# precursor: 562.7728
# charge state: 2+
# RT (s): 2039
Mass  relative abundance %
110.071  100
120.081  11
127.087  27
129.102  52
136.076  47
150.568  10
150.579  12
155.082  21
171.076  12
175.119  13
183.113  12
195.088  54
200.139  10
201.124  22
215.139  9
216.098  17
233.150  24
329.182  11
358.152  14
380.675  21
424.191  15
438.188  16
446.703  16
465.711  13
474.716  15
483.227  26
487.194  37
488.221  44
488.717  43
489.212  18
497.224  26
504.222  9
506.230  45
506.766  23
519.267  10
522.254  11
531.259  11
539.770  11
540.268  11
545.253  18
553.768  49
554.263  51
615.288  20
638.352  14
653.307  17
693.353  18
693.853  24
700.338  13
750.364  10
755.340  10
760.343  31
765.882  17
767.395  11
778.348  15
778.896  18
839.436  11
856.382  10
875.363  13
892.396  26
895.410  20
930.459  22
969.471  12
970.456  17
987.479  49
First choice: HGYEKYNTI
Match probability: 0.99
Runners-up: none close
Modifications: none
Monoisotopic mass: 1123.5298 Da
Intensity explained: 58%
Organism: Homo sapiens
Neutral mass: 1123.531 Da
Residues whose order the peaks leave open: none
Fragment annotation: 233.150: y2, 638.352: y5, 767.395: y6, 930.459: y7, 987.479: y8, 195.088: b2, 358.152: b3, 487.194: b4, 615.288: b5, 778.348: b6, 892.396: b7, 446.703: b7++, 497.224: b8++, 215.139: y2-H2O, 329.182: y3-H2O, 750.364: y6-NH3, 969.471: y8-H2O, 970.456: y8-NH3, 760.343: b6-H2O, 380.675: b6-H2O++, 875.363: b7-NH3, 438.188: b7-NH3++, 488.221: b8-H2O++, 488.717: b8-NH3++, 553.768: p-H2O++, 554.263: p-NH3++, 216.098: int(NT), 110.071: H immonium, 136.076: Y immonium

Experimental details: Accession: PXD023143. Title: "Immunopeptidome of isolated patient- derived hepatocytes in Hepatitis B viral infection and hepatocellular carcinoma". The sample was sourced from Homo sapiens. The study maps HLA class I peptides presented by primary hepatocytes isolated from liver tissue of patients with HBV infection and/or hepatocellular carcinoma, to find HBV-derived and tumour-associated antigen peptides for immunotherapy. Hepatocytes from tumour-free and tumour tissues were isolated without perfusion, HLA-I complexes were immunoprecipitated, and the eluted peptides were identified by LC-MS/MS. Conditions of this sample: extract: HLA-I bound peptides (immunoprecipitation). No protease digestion was performed before the peptides were measured. The fragmentation method was HCD, and the measurements were made on Orbitrap Fusion Lumos.